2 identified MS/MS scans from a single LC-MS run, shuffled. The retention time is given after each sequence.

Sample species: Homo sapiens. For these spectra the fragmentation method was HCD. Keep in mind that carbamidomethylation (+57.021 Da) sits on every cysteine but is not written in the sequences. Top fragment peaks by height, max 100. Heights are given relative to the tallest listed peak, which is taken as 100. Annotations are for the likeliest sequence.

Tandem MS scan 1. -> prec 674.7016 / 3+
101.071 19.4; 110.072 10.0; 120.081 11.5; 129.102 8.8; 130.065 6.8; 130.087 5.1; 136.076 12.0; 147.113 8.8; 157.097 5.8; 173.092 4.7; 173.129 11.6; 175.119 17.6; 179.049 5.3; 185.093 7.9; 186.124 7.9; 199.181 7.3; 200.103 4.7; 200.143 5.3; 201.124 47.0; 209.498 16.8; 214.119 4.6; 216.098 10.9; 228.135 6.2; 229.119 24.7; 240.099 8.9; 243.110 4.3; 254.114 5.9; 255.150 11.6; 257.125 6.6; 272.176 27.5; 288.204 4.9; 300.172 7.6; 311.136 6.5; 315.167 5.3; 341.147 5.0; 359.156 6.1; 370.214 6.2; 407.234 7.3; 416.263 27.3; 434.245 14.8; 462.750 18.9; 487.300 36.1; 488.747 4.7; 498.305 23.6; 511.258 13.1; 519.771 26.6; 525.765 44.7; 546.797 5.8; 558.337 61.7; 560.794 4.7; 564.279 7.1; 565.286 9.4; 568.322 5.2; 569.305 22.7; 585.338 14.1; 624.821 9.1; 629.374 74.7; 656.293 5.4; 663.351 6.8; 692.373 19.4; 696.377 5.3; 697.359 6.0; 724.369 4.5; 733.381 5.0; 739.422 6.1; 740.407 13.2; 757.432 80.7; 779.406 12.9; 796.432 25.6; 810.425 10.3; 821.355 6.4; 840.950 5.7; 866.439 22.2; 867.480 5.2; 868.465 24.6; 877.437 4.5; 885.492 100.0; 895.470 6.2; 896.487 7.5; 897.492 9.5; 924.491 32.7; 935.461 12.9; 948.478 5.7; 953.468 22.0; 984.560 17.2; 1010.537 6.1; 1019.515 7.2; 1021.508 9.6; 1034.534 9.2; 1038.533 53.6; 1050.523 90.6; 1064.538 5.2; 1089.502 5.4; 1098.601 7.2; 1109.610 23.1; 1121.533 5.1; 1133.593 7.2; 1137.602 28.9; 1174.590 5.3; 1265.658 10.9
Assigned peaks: y9 (885.492), y8 (757.432), y7 (629.374), y6 (558.337), b9 (1038.533), a2 (201.124), y5 (487.300), b8 (924.491), b10 (1137.602), y4 (416.263), b9^2 (519.771), b7 (796.432), b2 (229.119), y9-NH3 (868.465), b4 (498.305), a10 (1109.610), b10^2 (569.305), imm. Q (101.071), b8^2 (462.750), y1 (175.119), y10 (984.560), b5 (585.338), y8-NH3 (740.407), b9-NH3^2 (511.258), b7-NH3 (779.406), b11 (1265.658), b9-NH3 (1021.508), y17^2 (897.492), b11-NH3^2 (624.821), int. NV-CO (186.124), int. SP (185.093), y11 (1098.601), int. QQ (257.125), int. VQ (228.135), a9 (1010.537), b12^2 (697.359), int. SP-CO (157.097), y16^2 (840.950), y2 (288.204), b10-NH3^2 (560.794), int. QA (200.103), int. NV (214.119), b13-NH3^2 (724.369), int. NQ (243.110)
ID: DLLRSPNQNVQQAAAGALR
Assignment confidence: confident
Could also be: none close
Elution time: 101.5 minutes

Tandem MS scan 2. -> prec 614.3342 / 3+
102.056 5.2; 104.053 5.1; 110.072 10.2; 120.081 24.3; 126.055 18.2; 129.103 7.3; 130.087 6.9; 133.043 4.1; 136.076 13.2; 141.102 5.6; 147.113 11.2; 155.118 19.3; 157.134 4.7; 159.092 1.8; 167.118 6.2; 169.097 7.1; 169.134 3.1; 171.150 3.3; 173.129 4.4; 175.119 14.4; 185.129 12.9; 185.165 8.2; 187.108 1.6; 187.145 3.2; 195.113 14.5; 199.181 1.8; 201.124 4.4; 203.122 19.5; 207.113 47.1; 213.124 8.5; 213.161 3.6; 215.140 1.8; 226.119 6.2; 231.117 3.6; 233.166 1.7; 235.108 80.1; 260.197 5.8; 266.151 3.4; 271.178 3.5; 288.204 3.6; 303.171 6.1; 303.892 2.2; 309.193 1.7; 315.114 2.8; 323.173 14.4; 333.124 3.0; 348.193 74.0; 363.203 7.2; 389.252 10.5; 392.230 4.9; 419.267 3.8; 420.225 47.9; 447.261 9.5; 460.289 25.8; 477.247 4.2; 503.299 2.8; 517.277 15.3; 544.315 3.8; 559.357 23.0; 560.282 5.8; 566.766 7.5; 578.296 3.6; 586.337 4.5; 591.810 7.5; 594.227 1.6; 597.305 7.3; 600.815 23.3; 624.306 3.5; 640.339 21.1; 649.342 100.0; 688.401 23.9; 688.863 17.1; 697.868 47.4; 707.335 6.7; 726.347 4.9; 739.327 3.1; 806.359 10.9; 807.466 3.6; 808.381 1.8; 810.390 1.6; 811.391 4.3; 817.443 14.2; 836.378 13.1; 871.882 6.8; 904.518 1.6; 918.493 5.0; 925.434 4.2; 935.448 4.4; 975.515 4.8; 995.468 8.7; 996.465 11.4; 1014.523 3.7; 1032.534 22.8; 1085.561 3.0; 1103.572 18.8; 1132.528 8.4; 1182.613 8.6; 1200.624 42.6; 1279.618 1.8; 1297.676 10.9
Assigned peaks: y13^2 (649.342), b2 (235.108), b3 (348.193), int. PPPAG (420.225), y14^2 (697.868), a2 (207.113), y12 (1200.624), y4 (460.289), imm. F (120.081), y6 (688.401), y12^2 (600.815), y5 (559.357), y10 (1032.534), y13-H2O^2 (640.339), y11 (1103.572), y14-H2O^2 (688.863), int. PP (195.113), y1 (175.119), int. PPAG (323.173), y7 (817.443), y13 (1297.676), y3 (389.252), b4 (447.261), y12-H2O (1182.613), int. LV-CO (185.165), y12-H2O^2 (591.810), int. PPPA (363.203), int. PA (169.097), int. PP-CO (167.118), int. PAG (226.119), int. PA-CO (141.102), imm. E (102.056), y8 (918.493), y9 (975.515), int. PPPAGG (477.247), b5 (544.315), a4 (419.267), y10-H2O (1014.523), int. LV (213.161), y2 (288.204), y2-NH3 (271.178), int. PPA (266.151), int. TI-CO (187.145), y11-H2O (1085.561), int. TI (215.140)
ID: SFLVPPPAGGTEEVATIR
Assignment confidence: confident
Could also be: none close
Elution time: 128.2 minutes